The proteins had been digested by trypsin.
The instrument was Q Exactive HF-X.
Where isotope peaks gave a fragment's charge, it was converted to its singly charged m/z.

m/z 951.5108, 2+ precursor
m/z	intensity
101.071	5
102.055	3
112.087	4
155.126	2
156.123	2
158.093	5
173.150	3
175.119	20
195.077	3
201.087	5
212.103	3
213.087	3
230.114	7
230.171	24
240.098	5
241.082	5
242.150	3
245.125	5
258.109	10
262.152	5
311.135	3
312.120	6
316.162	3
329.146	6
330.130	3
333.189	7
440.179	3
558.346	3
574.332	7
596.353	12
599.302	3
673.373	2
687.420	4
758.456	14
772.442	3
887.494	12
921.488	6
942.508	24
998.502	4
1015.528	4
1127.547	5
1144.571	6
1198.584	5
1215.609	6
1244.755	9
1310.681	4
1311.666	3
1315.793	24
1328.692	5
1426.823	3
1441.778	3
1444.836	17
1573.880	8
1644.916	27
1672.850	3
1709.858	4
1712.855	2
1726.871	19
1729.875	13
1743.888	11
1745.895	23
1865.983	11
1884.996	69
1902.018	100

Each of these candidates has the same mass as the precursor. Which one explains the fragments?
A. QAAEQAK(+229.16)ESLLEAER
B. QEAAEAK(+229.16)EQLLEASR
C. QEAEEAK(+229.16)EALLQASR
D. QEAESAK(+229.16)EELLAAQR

C = QEAEEAK(+229.16)EALLQASR. b and y ions matched in the spectrum: 2 for A, 8 for B, 19 for C and 8 for D.

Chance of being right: 0.99
Peak identities: {"101.071": "a1", "102.055": "immonium E", "112.087": "immonium R-NH3", "158.093": "y1-NH3", "175.119": "y1", "201.087": "int. EA", "230.114": "a2", "230.171": "whole tag", "240.098": "b2-H2O", "241.082": "b2-NH3", "242.150": "int. LQ", "245.125": "y2-NH3", "258.109": "b2", "262.152": "y2", "311.135": "b3-H2O", "312.120": "b3-NH3", "316.162": "y3-NH3", "329.146": "b3", "330.130": "int. EAE", "333.189": "y3", "440.179": "b4-H2O", "558.346": "int. EAK(+229.16)", "574.332": "y5", "599.302": "b9-H2O++", "687.420": "y6", "758.456": "y7", "887.494": "y8", "942.508": "precursor-H2O++", "998.502": "b7-NH3", "1015.528": "b7", "1127.547": "b8-NH3", "1144.571": "b8", "1198.584": "b9-NH3", "1215.609": "b9", "1244.755": "y9", "1310.681": "b10-H2O", "1311.666": "b10-NH3", "1315.793": "y10", "1328.692": "b10", "1426.823": "y11-H2O", "1441.778": "b11", "1444.836": "y11", "1573.880": "y12", "1644.916": "y13", "1902.018": "precursor"}